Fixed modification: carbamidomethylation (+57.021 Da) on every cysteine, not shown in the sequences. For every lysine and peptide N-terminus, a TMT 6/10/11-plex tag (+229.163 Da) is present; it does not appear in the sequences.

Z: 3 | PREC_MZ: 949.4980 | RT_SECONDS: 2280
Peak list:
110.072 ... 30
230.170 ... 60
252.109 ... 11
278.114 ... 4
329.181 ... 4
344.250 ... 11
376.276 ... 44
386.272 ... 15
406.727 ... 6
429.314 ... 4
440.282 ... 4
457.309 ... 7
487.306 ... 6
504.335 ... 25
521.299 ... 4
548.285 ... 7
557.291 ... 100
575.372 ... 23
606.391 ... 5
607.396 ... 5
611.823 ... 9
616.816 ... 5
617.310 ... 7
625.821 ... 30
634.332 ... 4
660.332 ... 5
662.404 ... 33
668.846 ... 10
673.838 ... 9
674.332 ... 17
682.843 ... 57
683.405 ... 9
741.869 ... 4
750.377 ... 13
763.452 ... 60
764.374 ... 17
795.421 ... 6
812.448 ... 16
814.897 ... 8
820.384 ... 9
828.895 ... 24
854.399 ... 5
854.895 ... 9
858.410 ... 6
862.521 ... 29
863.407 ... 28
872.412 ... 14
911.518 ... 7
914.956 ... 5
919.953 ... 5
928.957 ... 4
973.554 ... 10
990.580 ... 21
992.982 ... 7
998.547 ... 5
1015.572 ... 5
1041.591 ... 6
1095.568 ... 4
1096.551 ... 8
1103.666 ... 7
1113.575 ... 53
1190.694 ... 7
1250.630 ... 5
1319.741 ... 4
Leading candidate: RAPEEVSDHNYESIQVTSAQK, secure, 99%
Modified residues: only the fixed ones; Formula: C116[13C]8H198N32[15N]2O42; Calculated mass: 2845.4612 Da; Precursor error: +3.9 ppm; Share of listed intensity explained: 88%; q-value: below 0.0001; Taxon: Mus musculus; Residues whose order the peaks leave open: P3-E4
Peaks accounted for: imm H 110.072, tag ion 230.170, int(HN) 252.109, int(NY) 278.114, int(SIQ) 329.181, y(1) 376.276, b(1) 386.272, b(5)++ 406.727, a(2) 429.314, b(2)-NH3 440.282, b(2) 457.309, y(2)-NH3 487.306, y(2) 504.335, b(8)-H2O++ 548.285, b(8)++ 557.291, y(3) 575.372, b(9)-H2O++ 616.816, b(9)-NH3++ 617.310, b(9)++ 625.821, y(4) 662.404, b(10)-H2O++ 673.838, b(10)-NH3++ 674.332, b(10)++ 682.843, b(4) 683.405, y(5) 763.452, b(11)++ 764.374, b(5)-NH3 795.421, b(5) 812.448, b(12)-NH3++ 820.384, b(12)++ 828.895, y(6) 862.521, b(13)-H2O++ 863.407, b(13)++ 872.412, b(6) 911.518, b(14)-H2O++ 919.953, b(14)++ 928.957, y(7)-NH3 973.554, y(7) 990.580, b(15)++ 992.982, b(7) 998.547, b(8)-H2O 1095.568, b(8)-NH3 1096.551, y(8) 1103.666, b(8) 1113.575, y(9) 1190.694, b(9) 1250.630, y(10) 1319.741

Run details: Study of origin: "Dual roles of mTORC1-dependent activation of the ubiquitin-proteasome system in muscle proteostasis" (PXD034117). Source species: Mus musculus. Conditions of this sample: material: skeletal muscle. Cleaved with trypsin. Measurements were performed with Q Exactive HF as the instrument.